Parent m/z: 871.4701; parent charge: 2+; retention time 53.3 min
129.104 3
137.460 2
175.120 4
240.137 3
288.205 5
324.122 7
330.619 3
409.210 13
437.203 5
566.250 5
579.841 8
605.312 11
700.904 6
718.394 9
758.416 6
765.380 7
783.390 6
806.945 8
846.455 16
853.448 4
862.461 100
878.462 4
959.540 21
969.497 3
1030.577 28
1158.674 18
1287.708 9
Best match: EPDLEKAIQLGMELR
Est. probability: 99%
Molecular formula: C75H128N20O25S; Monoisotopic mass: 1740.9080 Da; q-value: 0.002; Observed mass: 1740.926 Da; Residues the ladder does not order: G11-E13
Peak identities: y1 175.120; y2 288.205; b3-18 324.122; b4-18 437.203; b5-18 566.250; y10^2 579.841; y5 605.312; y12^2 700.904; y6 718.394; y13^2 758.416; b7-18 765.380; b7 783.390; y14^2 806.945; y7 846.455; precursor-18^2 862.461; b8-18 878.462; y8 959.540; y9 1030.577; y10 1158.674; y11 1287.708

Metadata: The sample was taken from Desulfofundulus sp. TPOSR. Digest: trypsin. The fragmentation method was HCD, and the measurements were made on Orbitrap Exploris 480.